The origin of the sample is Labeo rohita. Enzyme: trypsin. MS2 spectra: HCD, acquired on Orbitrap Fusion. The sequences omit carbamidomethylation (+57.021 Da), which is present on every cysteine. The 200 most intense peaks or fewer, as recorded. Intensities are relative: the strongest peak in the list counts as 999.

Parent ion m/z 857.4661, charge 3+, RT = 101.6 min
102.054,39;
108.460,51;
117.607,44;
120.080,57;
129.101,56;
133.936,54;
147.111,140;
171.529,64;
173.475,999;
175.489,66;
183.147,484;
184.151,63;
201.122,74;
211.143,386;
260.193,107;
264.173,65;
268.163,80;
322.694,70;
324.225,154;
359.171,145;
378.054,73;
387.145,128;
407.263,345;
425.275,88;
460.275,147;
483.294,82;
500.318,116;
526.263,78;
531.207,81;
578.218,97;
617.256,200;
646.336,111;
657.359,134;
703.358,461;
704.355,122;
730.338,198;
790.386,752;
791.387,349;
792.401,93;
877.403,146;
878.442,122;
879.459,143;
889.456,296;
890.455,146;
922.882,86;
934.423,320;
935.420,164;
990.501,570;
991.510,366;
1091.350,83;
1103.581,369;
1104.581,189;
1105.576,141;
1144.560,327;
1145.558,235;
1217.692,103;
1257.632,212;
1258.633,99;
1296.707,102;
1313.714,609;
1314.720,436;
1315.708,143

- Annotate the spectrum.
  147.11 y1 +K
260.19 y2 +I
460.28 y4 +EA
646.34 y6 +AD
703.36 y7 +G
790.39 y8 +S
889.46 y9 +V
990.50 y10 +T
1103.58 y11 +L
1313.71 y13 +PI
657.36 y13^2+
359.17 b3 +VMQ
617.26 b5 +EE
730.34 b6 +I
877.40 b7 +F
934.42 b8 +G
1144.56 b10 +PL
1257.63 b11 +L
129.10 y1-H2O
1296.71 y13-NH3
183.15 int. PL-CO
201.12 int. TV
211.14 int. PL
268.16 int. GPL
324.23 int. PLL
387.15 int. QEE
102.05 imm E
120.08 imm F
184.15 int. PL-CO isotope
704.36 y7 isotope
791.39 y8 isotope
890.46 y9 isotope
935.42 b8 isotope
991.51 y10 isotope
1104.58 y11 isotope
1105.58 y11 2nd isotope
1145.56 b10 isotope
1258.63 b11 isotope
1314.72 y13 isotope

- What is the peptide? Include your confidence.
  #1 VMQEEIFGPLLPILTVSGADEAIK 99%

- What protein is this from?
  Aldehyde dehydrogenase family 3 member A2 (ROHU_028626, A0A498MB36), residues 319 to 342; it is shared, with other genes numbering 2.

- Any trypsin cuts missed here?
  Missed sites: 0.

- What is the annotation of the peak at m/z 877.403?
  Identity of m/z 877.403: b7 - the first 7 residues (VMQEEIF), charge 1+.

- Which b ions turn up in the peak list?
  b3, b5, b6, b7, b8, b10 and b11.